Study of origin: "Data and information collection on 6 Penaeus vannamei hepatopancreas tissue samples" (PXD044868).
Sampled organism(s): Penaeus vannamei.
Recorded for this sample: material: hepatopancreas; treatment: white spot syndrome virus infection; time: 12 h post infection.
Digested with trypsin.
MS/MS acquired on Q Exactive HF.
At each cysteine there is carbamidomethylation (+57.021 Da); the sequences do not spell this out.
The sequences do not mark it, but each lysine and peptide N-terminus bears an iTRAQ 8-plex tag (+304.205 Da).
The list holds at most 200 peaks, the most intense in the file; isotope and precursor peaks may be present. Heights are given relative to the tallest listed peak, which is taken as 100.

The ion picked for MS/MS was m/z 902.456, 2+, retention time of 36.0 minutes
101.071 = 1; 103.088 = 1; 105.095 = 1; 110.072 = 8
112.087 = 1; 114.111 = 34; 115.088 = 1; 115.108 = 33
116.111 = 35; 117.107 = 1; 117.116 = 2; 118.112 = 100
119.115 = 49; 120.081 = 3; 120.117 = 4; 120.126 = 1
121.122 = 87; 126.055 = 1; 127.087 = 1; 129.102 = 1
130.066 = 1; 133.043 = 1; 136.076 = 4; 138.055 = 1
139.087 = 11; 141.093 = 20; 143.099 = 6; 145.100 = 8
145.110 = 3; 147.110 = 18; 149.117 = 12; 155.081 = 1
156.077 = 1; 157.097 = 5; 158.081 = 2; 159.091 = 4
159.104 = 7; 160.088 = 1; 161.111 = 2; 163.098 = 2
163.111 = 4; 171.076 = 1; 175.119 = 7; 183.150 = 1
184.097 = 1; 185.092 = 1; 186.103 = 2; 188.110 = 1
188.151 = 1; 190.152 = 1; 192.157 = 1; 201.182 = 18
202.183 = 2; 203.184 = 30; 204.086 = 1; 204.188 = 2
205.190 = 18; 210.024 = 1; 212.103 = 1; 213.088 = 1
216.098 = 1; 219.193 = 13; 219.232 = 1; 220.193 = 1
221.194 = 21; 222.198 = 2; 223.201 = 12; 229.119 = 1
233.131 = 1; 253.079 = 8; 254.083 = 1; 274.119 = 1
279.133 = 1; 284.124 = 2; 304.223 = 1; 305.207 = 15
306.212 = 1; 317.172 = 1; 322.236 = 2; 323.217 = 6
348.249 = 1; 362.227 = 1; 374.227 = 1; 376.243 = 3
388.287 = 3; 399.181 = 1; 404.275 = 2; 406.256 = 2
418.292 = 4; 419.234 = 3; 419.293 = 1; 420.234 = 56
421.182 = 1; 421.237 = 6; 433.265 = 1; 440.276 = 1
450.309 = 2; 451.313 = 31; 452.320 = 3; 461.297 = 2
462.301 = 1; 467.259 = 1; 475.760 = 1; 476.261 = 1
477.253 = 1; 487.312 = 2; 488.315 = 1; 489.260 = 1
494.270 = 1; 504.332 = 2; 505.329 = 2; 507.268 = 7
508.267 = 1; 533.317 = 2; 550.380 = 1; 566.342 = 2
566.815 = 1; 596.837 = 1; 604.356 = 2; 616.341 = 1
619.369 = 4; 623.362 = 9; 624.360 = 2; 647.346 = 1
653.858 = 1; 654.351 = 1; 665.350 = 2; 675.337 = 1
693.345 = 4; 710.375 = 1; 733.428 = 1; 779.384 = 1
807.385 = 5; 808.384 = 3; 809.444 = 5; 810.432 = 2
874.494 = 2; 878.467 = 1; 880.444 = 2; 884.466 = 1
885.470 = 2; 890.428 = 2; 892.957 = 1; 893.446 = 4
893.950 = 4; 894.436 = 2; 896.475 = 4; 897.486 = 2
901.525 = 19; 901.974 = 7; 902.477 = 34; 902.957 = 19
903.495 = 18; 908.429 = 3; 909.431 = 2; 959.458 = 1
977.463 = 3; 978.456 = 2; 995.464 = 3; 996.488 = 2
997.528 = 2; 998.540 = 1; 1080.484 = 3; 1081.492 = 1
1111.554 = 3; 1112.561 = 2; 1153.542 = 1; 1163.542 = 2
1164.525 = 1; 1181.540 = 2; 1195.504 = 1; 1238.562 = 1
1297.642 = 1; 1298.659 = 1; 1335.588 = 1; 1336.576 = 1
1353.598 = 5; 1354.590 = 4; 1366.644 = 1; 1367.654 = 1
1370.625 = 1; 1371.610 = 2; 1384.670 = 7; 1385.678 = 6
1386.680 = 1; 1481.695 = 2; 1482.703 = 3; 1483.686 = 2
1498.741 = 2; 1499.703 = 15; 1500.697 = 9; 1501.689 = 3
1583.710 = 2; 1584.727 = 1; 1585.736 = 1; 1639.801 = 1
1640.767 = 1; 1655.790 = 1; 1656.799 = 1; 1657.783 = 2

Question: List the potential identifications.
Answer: N(deam)SWNTSWGDK
Reliability: confident

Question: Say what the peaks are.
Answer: tag reporter = 114.111; tag reporter = 115.108; tag reporter = 116.111; tag reporter = 117.107; tag reporter = 117.116; tag reporter = 118.112; tag reporter = 119.115; tag reporter = 120.117; tag reporter = 121.122; W immonium = 159.091; b1 = 420.234; b1 isotope = 421.237; y1 = 451.313; y1 isotope = 452.320; b2-H2O = 489.260; b2 = 507.268; b2 isotope = 508.267; y2 = 566.342; y3 = 623.362; y3 isotope = 624.360; a3 = 665.350; b3-H2O = 675.337; b3 = 693.345; b4 = 807.385; b4 isotope = 808.384; y4 = 809.444; y5-H2O = 878.467; a5 = 880.444; b5-H2O = 890.428; precursor-H2O 2+ = 893.446; precursor-H2O 2+ isotope = 893.950; y5 = 896.475; y5 isotope = 897.486; b5 = 908.429; b5 isotope = 909.431; b6-H2O = 977.463; b6 = 995.464; y6 = 997.528; y6 isotope = 998.540; y7 = 1111.554; y7 isotope = 1112.561; a7 = 1153.542; b7-H2O = 1163.542; b7-NH3 = 1164.525; b7 = 1181.540; b8 = 1238.562; y8 = 1297.642; b9-H2O = 1335.588; b9 = 1353.598; b9 isotope = 1354.590; y9-H2O = 1366.644; y9-H2O isotope = 1367.654; y9 = 1384.670; y9 isotope = 1385.678; y9 2nd isotope = 1386.680

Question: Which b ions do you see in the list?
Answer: b1, b2, b3, b4, b5, b6, b7, b8 and b9.